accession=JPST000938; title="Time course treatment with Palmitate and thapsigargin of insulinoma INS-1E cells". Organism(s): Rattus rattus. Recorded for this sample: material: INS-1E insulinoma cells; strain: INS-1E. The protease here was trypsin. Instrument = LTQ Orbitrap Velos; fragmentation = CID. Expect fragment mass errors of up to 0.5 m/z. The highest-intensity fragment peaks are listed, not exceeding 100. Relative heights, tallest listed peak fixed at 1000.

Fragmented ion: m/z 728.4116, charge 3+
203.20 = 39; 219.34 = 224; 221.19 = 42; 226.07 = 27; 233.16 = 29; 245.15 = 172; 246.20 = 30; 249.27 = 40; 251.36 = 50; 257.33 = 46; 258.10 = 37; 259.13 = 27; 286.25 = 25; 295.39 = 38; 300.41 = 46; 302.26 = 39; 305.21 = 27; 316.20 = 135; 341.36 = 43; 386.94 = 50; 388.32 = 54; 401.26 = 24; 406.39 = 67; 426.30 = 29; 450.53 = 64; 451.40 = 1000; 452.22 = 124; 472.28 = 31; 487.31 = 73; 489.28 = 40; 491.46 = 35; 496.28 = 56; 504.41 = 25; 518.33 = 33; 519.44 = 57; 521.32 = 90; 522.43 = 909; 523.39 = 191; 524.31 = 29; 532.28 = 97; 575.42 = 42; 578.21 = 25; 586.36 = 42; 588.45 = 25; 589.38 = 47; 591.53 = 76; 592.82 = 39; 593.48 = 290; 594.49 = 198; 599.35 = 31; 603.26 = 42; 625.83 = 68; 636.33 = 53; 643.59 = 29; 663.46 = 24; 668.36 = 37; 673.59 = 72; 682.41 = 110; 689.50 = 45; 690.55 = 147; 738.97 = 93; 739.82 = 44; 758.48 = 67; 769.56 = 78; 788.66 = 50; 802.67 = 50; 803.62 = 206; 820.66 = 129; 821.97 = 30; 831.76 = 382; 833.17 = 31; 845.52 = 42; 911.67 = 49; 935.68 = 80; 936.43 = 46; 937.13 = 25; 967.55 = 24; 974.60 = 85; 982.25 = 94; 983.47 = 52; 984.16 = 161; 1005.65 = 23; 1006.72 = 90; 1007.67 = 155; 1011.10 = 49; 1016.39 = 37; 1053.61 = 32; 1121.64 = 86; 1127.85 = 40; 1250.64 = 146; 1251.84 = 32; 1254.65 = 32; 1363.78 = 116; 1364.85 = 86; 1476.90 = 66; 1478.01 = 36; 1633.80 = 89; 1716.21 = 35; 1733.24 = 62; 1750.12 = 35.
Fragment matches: 451.40 -> y_1+, 522.43 -> y_2+, 593.48 -> y_3+, 820.66 -> y_5+, 532.28 -> y_7++, 589.38 -> y_8++, 833.17 -> y_13++, 406.39 -> b_1+, 519.44 -> b_2+, 935.68 -> b_6+, 1006.72 -> b_7+, 1121.64 -> b_8+, 1250.64 -> b_9+, 1363.78 -> b_10+, 682.41 -> b_10++, 1476.90 -> b_11+, 738.97 -> b_11++, 831.76 -> b_13++, 575.42 -> y_3-H2O+, 689.50 -> y_4-H2O+, 690.55 -> y_4-NH3+, 803.62 -> y_5-NH3+, 491.46 -> a_2+, 452.22 -> y_1+ isotope, 523.39 -> y_2+ isotope, 1364.85 -> b_10+ isotope, 1478.01 -> b_11+ isotope
Suggested sequence: [+304.2054]-TIAECLADELINAAK[+304.2054], almost certain, 99%
Mods: an iTRAQ 8-plex tag on the N-terminus and an iTRAQ 8-plex tag on K15 | Chemical formula: C81[13C]14H163N23[15N]2O30S | Monoisotopic mass: 2182.2129 Da | Precursor mass error: +0.0 ppm | Backbone bonds with an ion: 11 of 14 | From protein: Small ribosomal subunit protein uS7 (Rps5, F7FP79) | Protein positions: 168-182 | Precursor neutral mass: 2182.213 Da | Order not shown by the fragments: A3-L6